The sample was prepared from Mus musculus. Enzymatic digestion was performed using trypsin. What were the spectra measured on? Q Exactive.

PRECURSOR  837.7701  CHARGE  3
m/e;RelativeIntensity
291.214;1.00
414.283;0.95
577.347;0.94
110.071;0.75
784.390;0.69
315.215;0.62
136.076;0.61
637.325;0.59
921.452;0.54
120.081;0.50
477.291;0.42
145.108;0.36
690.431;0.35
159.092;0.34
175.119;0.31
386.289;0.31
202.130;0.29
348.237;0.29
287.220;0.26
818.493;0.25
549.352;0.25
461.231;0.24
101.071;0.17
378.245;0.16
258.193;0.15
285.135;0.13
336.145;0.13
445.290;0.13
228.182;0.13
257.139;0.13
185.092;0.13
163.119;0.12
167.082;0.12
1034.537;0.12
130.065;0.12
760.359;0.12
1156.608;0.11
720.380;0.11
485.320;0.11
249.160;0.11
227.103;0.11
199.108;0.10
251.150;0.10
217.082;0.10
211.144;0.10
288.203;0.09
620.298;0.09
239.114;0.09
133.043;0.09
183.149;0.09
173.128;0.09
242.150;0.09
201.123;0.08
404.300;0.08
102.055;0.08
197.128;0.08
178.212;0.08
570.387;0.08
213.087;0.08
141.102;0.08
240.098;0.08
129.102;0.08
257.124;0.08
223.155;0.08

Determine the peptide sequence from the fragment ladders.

With a charge of 3+, the precursor at m/z 837.7701 amounts to 2510.288 Da as a neutral molecule.

Here is the y series, read from the C-terminus and starting from water plus a proton (19.018):
y1 291.214: +272.196 = K(+144.10)
y2 477.291: +186.077 = W
y3 637.325: +160.034 = C(+57.02)
y4 784.390: +147.065 = F
y5 921.452: +137.062 = H
y6 1034.537: +113.085 = L/I
From the last y ion up to MH+: 1476.76 = a gap (residues unknown)

With a proton (1.007) as the starting point, the b ladder from the N-terminus reads:
b1 202.130: +201.123 = G with the terminal +144.10
b2 315.215: +113.085 = L/I
b3 414.283: +99.068 = V
b4 577.347: +163.064 = Y
b5 690.431: +113.084 = L/I
b6 818.493: +128.062 = Q

Across the two ladders, b 818.493 to the complement of y 1034.537: 659.27 = a gap (residues unknown)

Partial sequence: (itraq4)-GLVYLQ[659.27 Da]LHFC(cam)WK(itraq4). Any L could be I.

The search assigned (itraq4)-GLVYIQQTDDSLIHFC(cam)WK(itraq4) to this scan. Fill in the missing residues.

The gap of 659.27 is QTDDSL, calculated 659.276.
Whole peptide: calculated 2510.287 Da, measured 2510.288.

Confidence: 0.99
Peak annotations: [(291.214, "y1 +K(itraq4)"), (477.291, "y2 +W"), (637.325, "y3 +C(cam)"), (784.390, "y4 +F"), (921.452, "y5 +H"), (461.231, "y5^2"), (1034.537, "y6 +I"), (202.130, "b1 +(itraq4)-G"), (315.215, "b2 +L"), (414.283, "b3 +V"), (577.347, "b4 +Y"), (690.431, "b5 +I"), (818.493, "b6 +Q"), (620.298, "y3-NH3"), (287.220, "a2"), (386.289, "a3"), (549.352, "a4"), (173.128, "SL-CO internal"), (201.123, "SL internal"), (217.082, "TD internal"), (223.155, "IH-CO internal"), (242.150, "IQ internal"), (251.150, "IH internal"), (257.124, "QQ internal"), (257.139, "HF-CO internal"), (285.135, "HF internal"), (101.071, "imm. Q"), (110.071, "imm. H"), (120.081, "imm. F"), (133.043, "imm. C(cam)"), (136.076, "imm. Y"), (159.092, "imm. W"), (145.108, "intact tag")]